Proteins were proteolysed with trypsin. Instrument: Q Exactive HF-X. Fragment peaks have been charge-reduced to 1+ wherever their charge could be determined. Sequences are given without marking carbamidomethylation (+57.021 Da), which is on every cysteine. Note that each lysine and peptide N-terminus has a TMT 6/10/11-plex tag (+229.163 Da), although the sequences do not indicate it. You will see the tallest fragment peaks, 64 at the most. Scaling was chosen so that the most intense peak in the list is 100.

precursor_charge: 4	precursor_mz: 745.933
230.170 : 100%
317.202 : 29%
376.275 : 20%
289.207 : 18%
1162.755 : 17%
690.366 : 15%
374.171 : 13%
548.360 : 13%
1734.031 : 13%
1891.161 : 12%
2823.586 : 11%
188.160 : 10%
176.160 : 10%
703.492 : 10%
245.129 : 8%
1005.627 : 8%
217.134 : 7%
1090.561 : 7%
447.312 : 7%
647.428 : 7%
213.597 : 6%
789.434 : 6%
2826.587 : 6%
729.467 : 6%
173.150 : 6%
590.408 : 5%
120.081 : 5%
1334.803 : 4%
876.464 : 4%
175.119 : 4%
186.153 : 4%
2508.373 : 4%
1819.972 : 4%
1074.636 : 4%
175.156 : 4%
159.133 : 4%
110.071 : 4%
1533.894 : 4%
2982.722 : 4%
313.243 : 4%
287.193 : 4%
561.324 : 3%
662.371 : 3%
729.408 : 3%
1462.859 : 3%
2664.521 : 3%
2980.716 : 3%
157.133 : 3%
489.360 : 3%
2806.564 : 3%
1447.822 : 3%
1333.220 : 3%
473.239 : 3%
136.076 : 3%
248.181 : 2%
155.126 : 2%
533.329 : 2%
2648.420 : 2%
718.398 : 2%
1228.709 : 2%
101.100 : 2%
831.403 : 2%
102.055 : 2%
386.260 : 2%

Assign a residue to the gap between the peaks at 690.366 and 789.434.
For a gap of 99.068, the match is valine (V), with residue mass 99.068.

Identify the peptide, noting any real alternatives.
{"SPFEVSVDKAQGDASKVTAK": 0.99}

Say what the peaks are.
mz,ion
376.275,y1
447.312,y2
548.360,y3
647.428,y4
1162.755,y7
1334.803,y9
1462.859,y10
1533.894,y11
1891.161,y12
2664.521,y19
317.202,b1
561.324,b3
690.366,b4
789.434,b5
876.464,b6
1090.561,b8
1447.822,b9
289.207,a1
386.260,a2
533.329,a3
662.371,a4
2980.716,precursor
374.171,int(PFE)
473.239,int(PFEV)
102.055,imm(E)
120.081,imm(F)
230.170,whole tag